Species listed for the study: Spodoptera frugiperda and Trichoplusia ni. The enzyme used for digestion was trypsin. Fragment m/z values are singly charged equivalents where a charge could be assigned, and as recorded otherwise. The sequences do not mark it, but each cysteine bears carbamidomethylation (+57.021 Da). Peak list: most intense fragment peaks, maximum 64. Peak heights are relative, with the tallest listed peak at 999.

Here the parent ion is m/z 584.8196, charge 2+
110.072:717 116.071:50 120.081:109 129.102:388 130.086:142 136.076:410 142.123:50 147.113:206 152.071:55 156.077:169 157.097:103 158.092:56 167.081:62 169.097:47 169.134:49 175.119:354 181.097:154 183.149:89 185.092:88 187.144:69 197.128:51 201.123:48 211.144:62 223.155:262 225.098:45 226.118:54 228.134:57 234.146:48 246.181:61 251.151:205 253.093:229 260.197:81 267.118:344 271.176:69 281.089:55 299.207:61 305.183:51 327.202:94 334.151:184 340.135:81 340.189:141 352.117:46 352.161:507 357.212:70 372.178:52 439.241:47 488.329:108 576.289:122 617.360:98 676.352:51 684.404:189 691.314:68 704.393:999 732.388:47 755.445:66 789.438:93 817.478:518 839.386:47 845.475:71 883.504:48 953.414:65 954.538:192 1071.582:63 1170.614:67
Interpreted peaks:
175.119  y1
617.360  y5
704.393  y6
817.478  y7
954.538  y8
352.161  b3
158.092  y1-NH3
271.176  y2-NH3
334.151  b3-H2O
201.123  IS internal
223.155  HI-CO internal
225.098  DH-CO internal
251.151  HI internal
253.093  DH internal
110.072  H immonium
Peptide candidates:
1. VDHISETVLR - 99%
Molecular formula: C50H85N15O17 | Monoisotopic mass: 1167.6248 Da | Measured neutral mass: 1167.625 Da